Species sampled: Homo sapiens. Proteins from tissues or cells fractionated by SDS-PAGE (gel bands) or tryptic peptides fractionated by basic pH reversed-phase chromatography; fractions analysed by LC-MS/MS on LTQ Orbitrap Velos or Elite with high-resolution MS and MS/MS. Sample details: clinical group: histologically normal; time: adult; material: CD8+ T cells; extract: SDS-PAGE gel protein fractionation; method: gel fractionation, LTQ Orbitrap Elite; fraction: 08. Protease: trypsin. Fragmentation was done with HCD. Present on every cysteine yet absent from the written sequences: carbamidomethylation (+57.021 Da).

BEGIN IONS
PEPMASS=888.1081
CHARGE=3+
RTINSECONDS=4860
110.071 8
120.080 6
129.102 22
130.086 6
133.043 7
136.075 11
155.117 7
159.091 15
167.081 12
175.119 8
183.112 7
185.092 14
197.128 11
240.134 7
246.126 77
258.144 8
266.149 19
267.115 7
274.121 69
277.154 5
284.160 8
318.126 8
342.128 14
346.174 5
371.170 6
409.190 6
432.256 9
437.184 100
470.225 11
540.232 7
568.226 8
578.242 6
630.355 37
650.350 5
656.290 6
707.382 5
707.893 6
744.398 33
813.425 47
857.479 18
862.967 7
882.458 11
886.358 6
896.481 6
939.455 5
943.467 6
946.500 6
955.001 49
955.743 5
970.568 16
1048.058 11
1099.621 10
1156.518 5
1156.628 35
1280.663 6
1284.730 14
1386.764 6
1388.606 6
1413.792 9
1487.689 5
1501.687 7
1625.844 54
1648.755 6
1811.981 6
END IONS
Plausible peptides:
1) CLYMWPSVPDEKGELLNPTGTVR 0.99
Elemental formula: C118H184N30O36S2 | Precursor error: +3.5 ppm | Source protein: Phosphatidylinositol 4,5-bisphosphate 3-kinase catalytic subunit delta isoform (PIK3CD, O00329) | Observed mass: 2661.302 Da | Order not fixed by the main ion series: C1-L2, P6-S7, P9-D10, P18-T19, G20-V22
Assignments: a1+ at 133.043 | imm Y at 136.075 | imm W at 159.091 | int PS-H2O at 167.081 | y1+ at 175.119 | int PS at 185.092 | int VP at 197.128 | int EK-H2O at 240.134 | a2+ at 246.126 | int EK at 258.144 | int PSV-H2O at 266.149 | b2+ at 274.121 | int LY at 277.154 | int PSV at 284.160 | int MW at 318.126 | int PDE at 342.128 | int WPS at 371.170 | a3+ at 409.190 | y4+ at 432.256 | b3+ at 437.184 | int PDEK at 470.225 | a4+ at 540.232 | b4+ at 568.226 | int YMWP at 578.242 | y6+ at 630.355 | int PDEKGE at 656.290 | y13++ at 707.382 | y7+ at 744.398 | y15++ at 813.425 | y8+ at 857.479 | y16++ at 862.967 | y18-NH3++ at 946.500 | y18++ at 955.001 | y9+ at 970.568 | y10+ at 1099.621 | y11+ at 1156.628 | y12+ at 1284.730 | y15+ at 1625.844